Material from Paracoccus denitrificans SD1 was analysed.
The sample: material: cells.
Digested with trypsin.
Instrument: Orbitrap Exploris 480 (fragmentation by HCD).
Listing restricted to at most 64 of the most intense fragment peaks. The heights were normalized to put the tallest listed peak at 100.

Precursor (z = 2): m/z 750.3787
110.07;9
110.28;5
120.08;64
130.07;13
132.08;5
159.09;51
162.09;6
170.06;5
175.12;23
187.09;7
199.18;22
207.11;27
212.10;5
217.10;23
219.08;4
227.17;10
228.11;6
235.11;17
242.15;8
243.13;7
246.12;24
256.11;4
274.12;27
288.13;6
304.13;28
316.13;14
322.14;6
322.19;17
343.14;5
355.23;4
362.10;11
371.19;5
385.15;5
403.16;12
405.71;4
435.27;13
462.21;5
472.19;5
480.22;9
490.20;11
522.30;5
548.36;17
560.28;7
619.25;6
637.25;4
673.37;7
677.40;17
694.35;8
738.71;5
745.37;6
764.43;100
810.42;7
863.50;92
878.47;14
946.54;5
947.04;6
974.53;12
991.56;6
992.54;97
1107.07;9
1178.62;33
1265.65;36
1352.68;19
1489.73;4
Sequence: FSSWEVSELIFR
Match confidence: near certain
Modified residues: none | Formula: C71H102N16O20 | Backbone bonds with an ion: 11 of 11 | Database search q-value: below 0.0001 | From protein: Cobyrinic acid a,c-diamide synthase (Pden_2913, A1B653) | Residues: 37-48 | Order not fixed by the main ion series: none
Peak annotations: 120.08 Imm-F, 159.09 Imm-W, 175.12 y1+, 199.18 LI-CO internal, 207.11 a2+, 217.10 b2-H2O+, 227.17 LI internal, 235.11 b2+, 243.13 EL internal, 246.12 SW-CO internal, 256.11 SW-H2O internal, 274.12 SW internal, 288.13 WE-CO internal, 304.13 b3-H2O+, 316.13 WE internal, 322.14 b3+, 322.19 y2+, 385.15 SWE-H2O internal, 403.16 SWE internal, 435.27 y3+, 548.36 y4+, 619.25 b5-H2O+, 677.40 y5+, 764.43 y6+, 863.50 y7+, 974.53 y8-H2O+, 992.54 y8+, 1178.62 y9+, 1265.65 y10+, 1352.68 y11+
Likely interfering peptide: DMDFLLAGDVFTR, 2+, precursor 750.36. Ions: 362.10 b3+, 522.30 y4+, 694.35 y6+, 878.47 y8+, 991.56 y9+